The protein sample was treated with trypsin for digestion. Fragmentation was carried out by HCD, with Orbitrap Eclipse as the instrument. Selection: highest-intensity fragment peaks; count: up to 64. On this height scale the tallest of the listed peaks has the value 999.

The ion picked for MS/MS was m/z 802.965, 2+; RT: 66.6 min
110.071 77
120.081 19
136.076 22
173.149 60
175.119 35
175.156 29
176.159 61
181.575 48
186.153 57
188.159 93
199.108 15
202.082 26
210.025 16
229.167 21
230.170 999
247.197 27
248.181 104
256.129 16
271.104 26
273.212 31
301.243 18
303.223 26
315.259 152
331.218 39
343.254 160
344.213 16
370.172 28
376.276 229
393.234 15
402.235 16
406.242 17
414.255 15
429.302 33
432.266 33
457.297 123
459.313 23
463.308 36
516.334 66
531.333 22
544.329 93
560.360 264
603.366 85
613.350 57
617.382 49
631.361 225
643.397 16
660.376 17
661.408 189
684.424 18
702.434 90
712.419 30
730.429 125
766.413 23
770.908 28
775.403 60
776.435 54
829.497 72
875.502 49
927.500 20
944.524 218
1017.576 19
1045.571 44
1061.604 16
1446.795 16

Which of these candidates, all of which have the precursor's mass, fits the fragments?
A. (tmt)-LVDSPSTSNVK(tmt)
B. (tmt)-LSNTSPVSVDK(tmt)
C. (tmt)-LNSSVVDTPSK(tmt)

C.

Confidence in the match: confident, 99%
Marked peaks:
- 376.276: y1
- 463.308: y2
- 560.360: y3
- 661.408: y4
- 776.435: y5
- 875.502: y6
- 1061.604: y8
- 343.254: b1
- 457.297: b2
- 544.329: b3
- 631.361: b4
- 730.429: b5
- 829.497: b6
- 944.524: b7
- 1045.571: b8
- 643.397: y4-H2O
- 613.350: b4-H2O
- 712.419: b5-H2O
- 927.500: b7-NH3
- 315.259: a1
- 429.302: a2
- 516.334: a3
- 603.366: a4
- 702.434: a5
- 1017.576: a8
- 199.108: TP internal
- 202.082: NS internal
- 230.170: cleaved tag